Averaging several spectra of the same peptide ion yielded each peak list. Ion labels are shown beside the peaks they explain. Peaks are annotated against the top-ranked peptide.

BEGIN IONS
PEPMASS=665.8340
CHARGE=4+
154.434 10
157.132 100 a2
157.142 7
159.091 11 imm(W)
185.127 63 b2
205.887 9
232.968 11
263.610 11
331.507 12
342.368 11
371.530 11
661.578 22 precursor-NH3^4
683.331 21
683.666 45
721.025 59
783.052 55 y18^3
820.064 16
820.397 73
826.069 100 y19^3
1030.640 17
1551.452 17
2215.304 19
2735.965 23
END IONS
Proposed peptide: ALEW[Oxidation]LADIWWDDK[Oxidation]KHYNPSLK
Posterior probability: 20%
Not ruled out: ALEWLADIW[Oxidation]WDDK[Oxidation]KHYNPSLK - 15%; ALEWLADIWW[Oxidation]DDK[Oxidation]KHYNPSLK - 15%; ALEWLADIWWDDK[Oxidation]KH[Oxidation]YNPSLK - 10%; anything else - 40%
Too few site-determining ions to place the modification firmly.

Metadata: Precursor fragmentation: HCD.